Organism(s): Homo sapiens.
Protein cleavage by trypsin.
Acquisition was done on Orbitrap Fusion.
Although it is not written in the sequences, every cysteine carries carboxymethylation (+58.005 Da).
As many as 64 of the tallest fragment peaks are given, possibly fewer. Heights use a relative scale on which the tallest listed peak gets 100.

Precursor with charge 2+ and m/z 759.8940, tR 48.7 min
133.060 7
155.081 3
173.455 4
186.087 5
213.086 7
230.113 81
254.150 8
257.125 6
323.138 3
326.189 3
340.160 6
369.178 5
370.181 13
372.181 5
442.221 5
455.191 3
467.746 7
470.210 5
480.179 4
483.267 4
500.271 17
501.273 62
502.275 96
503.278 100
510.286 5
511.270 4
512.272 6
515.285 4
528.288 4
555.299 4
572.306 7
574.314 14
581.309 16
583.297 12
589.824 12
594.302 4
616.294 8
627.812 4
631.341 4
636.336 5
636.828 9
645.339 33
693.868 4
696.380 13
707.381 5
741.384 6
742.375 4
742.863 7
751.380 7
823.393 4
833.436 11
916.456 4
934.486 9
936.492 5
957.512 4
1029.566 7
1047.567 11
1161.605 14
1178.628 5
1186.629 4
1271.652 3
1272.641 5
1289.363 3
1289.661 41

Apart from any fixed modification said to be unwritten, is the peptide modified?
Modifications to report: none.

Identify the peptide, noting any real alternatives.
GFQHLLHTLNQPN, 0.99

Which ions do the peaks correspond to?
133.060: y1 | 213.086: y2-NH3 | 230.113: y2 | 340.160: y3-H2O | 442.221: a4 | 455.191: y4-NH3 | 467.746: b8++ | 470.210: b4 | 515.285: b9-H2O++ | 555.299: a5 | 572.306: b10-H2O++ | 581.309: b10++ | 583.297: b5 | 636.336: b11-H2O++ | 636.828: b11-NH3++ | 645.339: b11++ | 693.868: b12++ | 696.380: b6 | 751.380: parent-NH3++ | 823.393: y7 | 833.436: b7 | 934.486: b8 | 936.492: y8 | 1029.566: b9-H2O | 1047.567: b9 | 1161.605: b10 | 1186.629: y10 | 1271.652: b11-H2O | 1272.641: b11-NH3 | 1289.661: b11

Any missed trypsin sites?
No site was missed.

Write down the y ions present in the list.
y1, y2, y7, y8 and y10.